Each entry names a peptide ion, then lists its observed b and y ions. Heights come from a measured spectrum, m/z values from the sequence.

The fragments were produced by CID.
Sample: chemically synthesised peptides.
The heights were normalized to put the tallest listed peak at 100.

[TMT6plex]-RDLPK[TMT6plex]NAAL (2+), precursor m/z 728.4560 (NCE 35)
pic 386.2713 / 20 "b1"
pic 501.2982 / 69 "b2"
pic 534.8502 / 18 "b5++"
pic 591.8716 / 24 "b6++"
pic 614.3823 / 26 "b3"
pic 627.3901 / 47 "b7++"
pic 662.9087 / 48 "b8++"
pic 711.4351 / 28 "b4"
pic 745.4769 / 4 "y5"
pic 842.5297 / 48 "y6"
pic 955.6138 / 100 "y7"
pic 1068.6930 / 2 "b5"
pic 1070.6407 / 31 "y8"

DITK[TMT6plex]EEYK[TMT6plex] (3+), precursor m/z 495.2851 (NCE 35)
pic 229.1183 / 17 "b2"
pic 270.1732 / 2 "y2++"
pic 330.1660 / 8 "b3"
pic 334.6945 / 12 "y3++"
pic 344.2156 / 8 "b4++"
pic 376.2757 / 83 "y1"
pic 399.2158 / 22 "y4++"
pic 408.7369 / 28 "b5++"
pic 473.2581 / 100 "b6++"
pic 539.3391 / 83 "y2"
pic 554.7898 / 23 "b7++"
pic 577.8447 / 18 "y5++"
pic 628.3685 / 24 "y6++"
pic 668.3817 / 22 "y3"
pic 684.9106 / 4 "y7++"
pic 687.4238 / 17 "b4"
pic 797.4243 / 17 "y4"
pic 816.4664 / 7 "b5"

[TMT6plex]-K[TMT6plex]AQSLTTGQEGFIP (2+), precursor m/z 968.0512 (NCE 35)
pic 687.4113 / 3 "b9++"
pic 751.9326 / 9 "b10++"
pic 780.4433 / 12 "b11++"
pic 853.9775 / 66 "b12++"
pic 910.5195 / 100 "b13++"
pic 986.6399 / 1 "b5"
pic 1087.6876 / 1 "b6"
pic 1188.7352 / 1 "b7"

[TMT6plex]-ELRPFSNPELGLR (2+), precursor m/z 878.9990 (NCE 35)
pic 345.2245 / 1 "y3"
pic 359.2128 / 7 "b1"
pic 458.3085 / 22 "y4"
pic 472.2969 / 4 "b2"
pic 537.3007 / 2 "b7++"
pic 585.8271 / 2 "b8++"
pic 587.3511 / 3 "y5"
pic 628.3979 / 11 "b3"
pic 643.3542 / 2 "y11++"
pic 650.3484 / 10 "b9++"
pic 684.4039 / 8 "y6"
pic 699.8962 / 100 "y12++"
pic 706.8904 / 6 "b10++"
pic 735.4011 / 17 "b11++"
pic 791.9432 / 11 "b12++"
pic 798.4468 / 2 "y7"
pic 885.4789 / 2 "y8"
pic 1073.5941 / 8 "b7"
pic 1129.6000 / 37 "y10"
pic 1299.6895 / 23 "b9"
pic 1398.7852 / 2 "y12"
pic 1412.7736 / 2 "b10"
pic 1469.7950 / 2 "b11"
pic 1582.8790 / 13 "b12"

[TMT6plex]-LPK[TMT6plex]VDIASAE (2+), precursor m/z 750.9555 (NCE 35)
pic 343.2543 / 19 "b1"
pic 377.1667 / 1 "y4"
pic 506.3338 / 100 "b5++"
pic 562.8758 / 24 "b6++"
pic 579.8320 / 1 "y9++"
pic 598.3943 / 23 "b7++"
pic 641.9104 / 27 "b8++"
pic 677.4290 / 26 "b9++"
pic 797.5649 / 1 "b3"
pic 896.6334 / 2 "b4"
pic 1011.6603 / 6 "b5"
pic 1124.7444 / 2 "b6"
pic 1158.6567 / 33 "y9"
pic 1195.7815 / 2 "b7"

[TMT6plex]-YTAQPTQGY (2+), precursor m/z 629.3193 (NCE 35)
pic 239.1026 / 2 "y2"
pic 367.1612 / 4 "y3"
pic 393.2336 / 1 "b1"
pic 494.2812 / 2 "b2"
pic 565.2617 / 70 "y5"
pic 693.3203 / 100 "y6"
pic 764.3574 / 1 "y7"
pic 790.4297 / 1 "b5"
pic 865.4050 / 1 "y8"
pic 891.4774 / 10 "b6"
pic 1019.5359 / 7 "b7"
pic 1076.5574 / 2 "b8"

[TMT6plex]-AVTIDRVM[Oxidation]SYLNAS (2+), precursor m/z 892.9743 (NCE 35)
pic 301.2073 / 6 "b1"
pic 400.2757 / 8 "b2"
pic 404.2140 / 2 "y4"
pic 492.8056 / 1 "b7++"
pic 501.3234 / 6 "b3"
pic 566.3233 / 4 "b8++"
pic 586.2742 / 2 "y10++"
pic 609.8394 / 3 "b9++"
pic 614.4075 / 4 "b4"
pic 642.8163 / 2 "y11++"
pic 654.3093 / 2 "y6"
pic 691.3710 / 11 "b10++"
pic 729.4344 / 35 "b5"
pic 747.9130 / 23 "b11++"
pic 804.9345 / 65 "b12++"
pic 840.4531 / 100 "b13++"
pic 885.5355 / 7 "b6"
pic 984.6039 / 8 "b7"
pic 1056.5143 / 25 "y9"
pic 1131.6394 / 6 "b8"
pic 1171.5413 / 5 "y10"
pic 1218.6714 / 3 "b9"
pic 1284.6252 / 3 "y11"
pic 1381.7347 / 6 "b10"
pic 1385.6730 / 8 "y12"
pic 1484.7413 / 7 "y13"
pic 1494.8187 / 5 "b11"

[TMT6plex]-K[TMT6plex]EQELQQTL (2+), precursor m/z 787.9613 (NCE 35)
pic 361.2082 / 1 "y3"
pic 487.2896 / 14 "b4++"
pic 543.8316 / 6 "b5++"
pic 587.4281 / 5 "b1"
pic 607.8609 / 47 "b6++"
pic 671.8902 / 100 "b7++"
pic 716.4707 / 6 "b2"
pic 722.4140 / 59 "b8++"
pic 731.3934 / 12 "y6"
pic 844.5293 / 3 "b3"
pic 973.5718 / 9 "b4"
pic 1086.6559 / 12 "b5"
pic 1214.7145 / 12 "b6"

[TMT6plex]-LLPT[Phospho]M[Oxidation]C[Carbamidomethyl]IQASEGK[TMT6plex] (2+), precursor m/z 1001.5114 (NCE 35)
pic 343.2543 / 34 "b1"
pic 376.2757 / 16 "y1"
pic 433.2972 / 27 "y2"
pic 456.3383 / 100 "b2"
pic 481.2794 / 1 "y7++"
pic 553.3911 / 4 "b3"
pic 561.2947 / 4 "y8++"
pic 562.3398 / 7 "y3"
pic 634.8124 / 2 "y9++"
pic 649.3718 / 16 "y4"
pic 720.4089 / 13 "y5"
pic 725.3195 / 20 "y10++"
pic 734.4051 / 12 "b4"
pic 773.8458 / 7 "y11++"
pic 830.3879 / 20 "y12++"
pic 848.4675 / 23 "y6"
pic 881.4405 / 8 "b5"
pic 961.5516 / 92 "y7"
pic 1041.4712 / 2 "b6"
pic 1121.5823 / 13 "y8"
pic 1154.5552 / 6 "b7"
pic 1268.6177 / 24 "y9"
pic 1282.6138 / 4 "b8"
pic 1353.6509 / 2 "b9"
pic 1449.6316 / 48 "y10"
pic 1546.6844 / 14 "y11"
pic 1659.7684 / 2 "y12"

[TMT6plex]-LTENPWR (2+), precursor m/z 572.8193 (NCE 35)
pic 175.1190 / 14 "y1"
pic 343.2543 / 25 "b1"
pic 361.1983 / 3 "y2"
pic 444.3019 / 21 "b2"
pic 458.2510 / 19 "y3"
pic 687.3875 / 100 "b4"
pic 701.3365 / 7 "y5"
pic 784.4402 / 13 "b5"
pic 802.3842 / 44 "y6"
pic 970.5195 / 35 "b6"